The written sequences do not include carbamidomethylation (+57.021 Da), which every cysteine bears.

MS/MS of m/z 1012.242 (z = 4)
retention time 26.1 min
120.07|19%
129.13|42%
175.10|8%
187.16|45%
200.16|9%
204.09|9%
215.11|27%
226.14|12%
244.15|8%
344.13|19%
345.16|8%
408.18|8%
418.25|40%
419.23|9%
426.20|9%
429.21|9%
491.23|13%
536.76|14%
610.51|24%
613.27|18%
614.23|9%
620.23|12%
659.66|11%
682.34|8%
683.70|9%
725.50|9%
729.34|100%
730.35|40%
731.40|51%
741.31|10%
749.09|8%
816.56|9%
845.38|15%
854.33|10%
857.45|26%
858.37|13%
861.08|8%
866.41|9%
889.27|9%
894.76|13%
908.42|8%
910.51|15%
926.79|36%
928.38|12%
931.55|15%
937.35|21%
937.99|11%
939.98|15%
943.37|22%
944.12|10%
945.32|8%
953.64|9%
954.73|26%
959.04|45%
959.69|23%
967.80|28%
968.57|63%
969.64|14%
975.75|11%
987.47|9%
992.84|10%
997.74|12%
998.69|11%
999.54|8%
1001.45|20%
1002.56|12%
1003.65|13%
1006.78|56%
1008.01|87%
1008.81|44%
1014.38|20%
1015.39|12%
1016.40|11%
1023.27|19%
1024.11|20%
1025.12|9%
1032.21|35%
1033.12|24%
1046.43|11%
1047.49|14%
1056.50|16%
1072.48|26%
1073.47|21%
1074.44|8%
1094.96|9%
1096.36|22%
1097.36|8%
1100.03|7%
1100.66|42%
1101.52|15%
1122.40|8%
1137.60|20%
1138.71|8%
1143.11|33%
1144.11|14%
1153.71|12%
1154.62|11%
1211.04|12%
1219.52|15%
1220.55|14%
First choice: TIEFEKCDVDEFNLDKQGGTSSLNVFGSAKPVDTAAR
Match confidence: confident
Modifications: only the fixed ones
Elemental formula: C174H273N47O62S
Cleavages seen: 15 of 36
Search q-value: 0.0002
Neutral mass: 4044.939 Da
Residues whose order the peaks leave open: T1-I2, K6-C7, D8-V9, D10-L14, D15-K16, G19-F26, G27-A29, P31-D33, T34-A36
Assigned peaks:
- imm(F), 120.07
- y1, 175.10
- a2, 187.16
- b2, 215.11
- b3, 344.13
- y4, 418.25
- y4 iso1, 419.23
- y8^2, 429.21
- b4, 491.23
- y11^2, 536.76
- b5, 620.23
- y7, 729.34
- y7 iso1, 730.35
- y22^3 or b6-17, 731.40
- y8, 857.45
- y8 iso1, 858.37
- b7, 908.42
- y9-18, 910.51
- b15^2 or y9, 928.38
- y19^2, 939.98
- precursor-18^4, 1008.01
- y21^2, 1032.21
- b17^2, 1056.50
- y11, 1072.48
- y11 iso1, 1073.47
- b9, 1122.40
- y32^3, 1143.11
- y23^2, 1153.71
- y12 or b10-18, 1219.52

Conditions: Organisms in this study: Drosophila melanogaster and Homo sapiens. Digested with trypsin. Acquired on Orbitrap Fusion. Fragments were measured at unit resolution, so match them within 0.5 m/z.